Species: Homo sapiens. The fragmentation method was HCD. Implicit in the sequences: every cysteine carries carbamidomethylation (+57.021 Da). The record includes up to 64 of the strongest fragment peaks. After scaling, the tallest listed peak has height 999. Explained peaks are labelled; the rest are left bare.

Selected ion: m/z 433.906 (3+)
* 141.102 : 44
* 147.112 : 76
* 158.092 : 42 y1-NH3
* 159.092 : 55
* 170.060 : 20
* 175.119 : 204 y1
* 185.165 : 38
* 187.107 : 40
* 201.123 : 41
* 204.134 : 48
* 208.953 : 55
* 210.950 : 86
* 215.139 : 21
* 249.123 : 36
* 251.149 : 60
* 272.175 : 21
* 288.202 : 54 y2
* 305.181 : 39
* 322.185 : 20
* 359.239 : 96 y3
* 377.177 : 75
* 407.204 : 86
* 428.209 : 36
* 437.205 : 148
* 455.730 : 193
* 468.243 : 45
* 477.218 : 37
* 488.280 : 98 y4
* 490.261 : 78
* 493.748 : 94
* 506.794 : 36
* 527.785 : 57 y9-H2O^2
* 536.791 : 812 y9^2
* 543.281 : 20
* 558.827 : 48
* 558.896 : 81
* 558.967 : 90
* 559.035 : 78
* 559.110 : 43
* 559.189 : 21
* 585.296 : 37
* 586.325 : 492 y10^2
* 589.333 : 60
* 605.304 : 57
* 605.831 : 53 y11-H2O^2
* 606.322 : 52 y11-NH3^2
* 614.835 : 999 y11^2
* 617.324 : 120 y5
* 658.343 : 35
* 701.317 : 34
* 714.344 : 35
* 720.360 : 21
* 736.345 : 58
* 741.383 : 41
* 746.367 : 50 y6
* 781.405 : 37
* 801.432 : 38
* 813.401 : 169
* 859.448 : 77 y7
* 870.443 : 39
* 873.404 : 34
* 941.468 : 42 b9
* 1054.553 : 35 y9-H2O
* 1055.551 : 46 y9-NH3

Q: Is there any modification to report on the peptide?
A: No, none.

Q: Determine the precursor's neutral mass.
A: The neutral mass is 1298.696 Da, from (m/z − 1.00728) × 3.

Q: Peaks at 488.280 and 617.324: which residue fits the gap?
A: The gap amounts to 129.044; the matching residue is glutamate (E) at residue mass 129.043.

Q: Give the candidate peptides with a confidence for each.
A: {"AGVGRLEEEALR": "99%"}

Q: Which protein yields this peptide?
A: Coiled-coil domain-containing protein 12 (CCDC12, Q8WUD4), residues 6 to 17.

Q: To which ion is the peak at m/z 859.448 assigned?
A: The peak at m/z 859.448 belongs to y7, i.e. the last 7 residues (LEEEALR), charge 1+.

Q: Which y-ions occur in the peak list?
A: y1, y2, y3, y4, y5, y6, y7, y9, y10 and y11.

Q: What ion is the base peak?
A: It is y11^2 at m/z 614.835: the last 11 residues (GVGRLEEEALR), charge 2+.